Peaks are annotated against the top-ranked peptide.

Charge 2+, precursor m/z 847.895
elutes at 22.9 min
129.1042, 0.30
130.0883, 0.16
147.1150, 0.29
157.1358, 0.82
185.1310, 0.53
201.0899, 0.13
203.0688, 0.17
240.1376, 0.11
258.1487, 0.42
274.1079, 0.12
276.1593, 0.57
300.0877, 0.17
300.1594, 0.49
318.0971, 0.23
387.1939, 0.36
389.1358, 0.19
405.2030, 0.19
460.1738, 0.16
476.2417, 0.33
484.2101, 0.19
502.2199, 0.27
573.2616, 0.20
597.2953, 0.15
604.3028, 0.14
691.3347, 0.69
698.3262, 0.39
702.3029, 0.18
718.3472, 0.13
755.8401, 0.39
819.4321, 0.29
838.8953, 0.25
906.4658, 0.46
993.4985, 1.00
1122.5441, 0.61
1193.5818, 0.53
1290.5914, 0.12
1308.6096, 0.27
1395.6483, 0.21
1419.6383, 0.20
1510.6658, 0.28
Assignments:
147.12 y1
276.16 y2
405.20 y3
476.24 y4
604.30 y5
691.33 y6
819.43 y7
906.47 y8
993.50 y9
1122.54 y10
1193.58 y11
597.30 y11²⁺
1308.61 y12
1395.65 y13
698.33 y13²⁺
1510.67 y14
755.84 y14²⁺
185.13 b2
300.16 b3
387.19 b4
502.22 b5
573.26 b6
702.30 b7
1290.59 b13
1419.64 b14
129.10 y1-H2O
130.09 y1-NH3
258.15 y2-H2O
484.21 b5-H2O
157.14 a2
838.90 prec-H2O²⁺
201.09 internal-AE
203.07 internal-DS
274.11 internal-SDA
300.09 internal-DSD-H2O
318.10 internal-DSD
389.14 internal-DSDA
Peptide call: ALDSDAESSKSQAEEK
Match confidence: very high, 99%
Protein match: Sterile alpha motif domain-containing protein 7 (SAMD7, Q7Z3H4); Taxon: Homo sapiens

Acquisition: The biological material was derived from Homo sapiens. Digestion protease: trypsin. Note that fragmentation was by HCD.